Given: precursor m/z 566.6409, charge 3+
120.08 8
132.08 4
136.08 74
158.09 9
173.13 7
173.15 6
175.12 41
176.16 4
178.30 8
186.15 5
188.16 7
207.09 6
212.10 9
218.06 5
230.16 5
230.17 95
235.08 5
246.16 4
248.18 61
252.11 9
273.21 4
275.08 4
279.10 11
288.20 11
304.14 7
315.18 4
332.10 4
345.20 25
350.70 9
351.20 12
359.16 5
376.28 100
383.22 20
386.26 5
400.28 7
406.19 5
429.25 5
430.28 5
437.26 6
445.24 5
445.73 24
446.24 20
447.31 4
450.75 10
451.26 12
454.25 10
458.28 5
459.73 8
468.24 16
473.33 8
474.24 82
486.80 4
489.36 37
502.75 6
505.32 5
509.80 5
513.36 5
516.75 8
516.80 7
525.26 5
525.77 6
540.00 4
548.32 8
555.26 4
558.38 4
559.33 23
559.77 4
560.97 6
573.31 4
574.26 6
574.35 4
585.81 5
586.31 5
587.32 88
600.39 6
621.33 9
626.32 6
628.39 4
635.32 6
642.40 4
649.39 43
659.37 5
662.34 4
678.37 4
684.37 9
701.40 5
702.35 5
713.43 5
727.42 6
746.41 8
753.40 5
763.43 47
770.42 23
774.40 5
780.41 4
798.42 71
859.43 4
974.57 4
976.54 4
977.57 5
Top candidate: [+229.1629]-DELPNHNC[+57.0215]IK[+229.1629] - 99%
Molecular formula: C67[13C]8H122N18[15N]2O22S; Monoisotopic mass: 1696.8972 Da; Precursor error: +2.1 ppm; Explained intensity: 55%; Taxon: Mus musculus
Annotation:
376.28: y1
230.17: tag ion
587.32: b3
474.24: b2
798.42: b5
763.43: y4
649.39: y3
489.36: y2
345.20: b1
559.33: a3
770.42: a5
446.24: a2
468.24: b6++
450.75: y5++
684.37: b4
252.11: internal NH
212.10: internal PN
746.41: y4-NH3
516.75: b7-NH3++
459.73: b6-NH3++
525.77: b7++ 13C
560.97: prec-NH3+++
525.26: b7++
780.41: b5-H2O
275.08: internal NC[+57.0215]

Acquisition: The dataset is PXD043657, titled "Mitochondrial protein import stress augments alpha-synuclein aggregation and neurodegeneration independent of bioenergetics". Sample species: Mus musculus. Triton X-100 insoluble spinal cord fraction, EasyPep trypsin/Lys-C digestion, TMT labelling, pooled, high-pH reversed-phase fractionation into 8 fractions, 135 min nanoLC gradient, Orbitrap Fusion Lumos, MS2 at 50k resolution. Sample conditions: material: spinal cord, Triton X-100 insoluble fraction; extract: 0.5% Triton X-100 insoluble fraction. The protease used was trypsin. Spectra from Orbitrap Fusion Lumos.